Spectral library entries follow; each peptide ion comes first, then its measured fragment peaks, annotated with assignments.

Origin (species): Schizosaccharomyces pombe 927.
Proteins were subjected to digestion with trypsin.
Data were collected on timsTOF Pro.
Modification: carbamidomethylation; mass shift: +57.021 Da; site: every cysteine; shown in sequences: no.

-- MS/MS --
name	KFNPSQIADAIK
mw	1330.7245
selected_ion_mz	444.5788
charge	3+
258.107 0.31 internal-ADA,
281.131 0.11,
283.144 0.10,
300.144 0.13,
317.156 0.10,
325.192 0.11,
331.232 0.15 y3,
331.240 0.15,
343.197 0.13,
345.192 0.22,
371.193 0.58 internal-IADA,
373.188 0.33 b3-NH3,
374.175 0.12,
377.163 0.10,
390.216 0.68 b3,
410.207 0.10,
411.193 0.11,
446.258 0.18 y4,
456.279 0.10,
459.234 0.23,
481.240 0.11,
482.225 0.22,
482.249 0.10,
484.276 0.11,
487.267 0.18 b4,
516.236 0.10,
517.299 1.00 y5,
517.313 0.14,
546.316 0.12,
574.293 0.40 b5,
591.325 0.21,
607.361 0.10,
630.383 0.54 y6,
685.344 0.10,
702.356 0.44 b6,
741.415 0.13 y7-NH3,
742.433 0.12,
758.442 0.28 y7,
810.435 0.10,
833.326 0.11
Estimated probability: 0.99

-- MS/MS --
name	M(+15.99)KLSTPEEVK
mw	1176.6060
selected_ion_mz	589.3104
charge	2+
259.093 0.15 internal-EE,
276.134 0.24 b2,
278.147 0.20,
280.160 0.10,
297.194 0.11,
313.160 0.09,
343.176 0.09 y6-NH3^2,
356.141 0.20,
357.155 0.20,
357.207 0.12,
375.224 0.18 y3,
415.216 0.09,
455.210 0.20,
475.179 0.13,
480.746 0.11,
485.241 0.11,
526.288 0.09,
534.264 0.11,
539.327 0.12,
545.308 0.16,
557.313 0.15 precursor-CH4SO^2,
558.259 0.11,
567.266 0.10,
577.299 0.20 b5,
601.318 1.00 y5,
621.271 0.17,
625.285 0.17,
702.374 0.31 y6,
712.350 0.09,
724.353 0.10,
728.413 0.09,
738.355 0.09,
786.405 0.11,
789.401 0.59 y7,
791.401 0.11,
803.398 0.37 b7,
848.442 0.09,
902.484 0.78 y8,
918.425 0.09,
1177.606 0.66 precursor
Estimated probability: 0.99